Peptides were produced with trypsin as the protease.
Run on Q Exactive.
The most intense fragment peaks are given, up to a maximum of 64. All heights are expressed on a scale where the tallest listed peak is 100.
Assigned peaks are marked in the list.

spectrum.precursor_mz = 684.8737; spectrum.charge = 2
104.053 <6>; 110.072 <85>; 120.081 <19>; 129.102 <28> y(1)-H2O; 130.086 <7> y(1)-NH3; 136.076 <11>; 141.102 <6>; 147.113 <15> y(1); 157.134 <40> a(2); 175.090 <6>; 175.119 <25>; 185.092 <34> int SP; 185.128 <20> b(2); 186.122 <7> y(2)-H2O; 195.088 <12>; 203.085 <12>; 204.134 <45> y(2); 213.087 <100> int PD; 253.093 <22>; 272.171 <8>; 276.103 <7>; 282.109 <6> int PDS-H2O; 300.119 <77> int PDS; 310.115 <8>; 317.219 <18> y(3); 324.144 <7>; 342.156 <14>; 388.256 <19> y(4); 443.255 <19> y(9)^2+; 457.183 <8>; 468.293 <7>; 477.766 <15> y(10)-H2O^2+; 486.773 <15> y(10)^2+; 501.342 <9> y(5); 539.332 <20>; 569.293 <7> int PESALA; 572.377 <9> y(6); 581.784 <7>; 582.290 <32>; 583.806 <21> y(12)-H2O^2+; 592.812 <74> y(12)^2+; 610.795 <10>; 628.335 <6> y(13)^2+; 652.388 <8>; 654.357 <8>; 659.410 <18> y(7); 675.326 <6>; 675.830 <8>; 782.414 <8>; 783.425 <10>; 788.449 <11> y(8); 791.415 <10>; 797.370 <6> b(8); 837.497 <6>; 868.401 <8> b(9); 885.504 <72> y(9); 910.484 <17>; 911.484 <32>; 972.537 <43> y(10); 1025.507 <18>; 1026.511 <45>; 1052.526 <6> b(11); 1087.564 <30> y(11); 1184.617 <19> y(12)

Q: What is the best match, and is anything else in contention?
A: LAPDSPESALALGK (very high, 99%)
Apparently also in the isolation window: FGHDGAMYLLSR (2+), giving 175.119 (y(1)), 342.156 (b(3)), 457.183 (b(4)), 910.484 (y(8)), 1025.507 (y(9))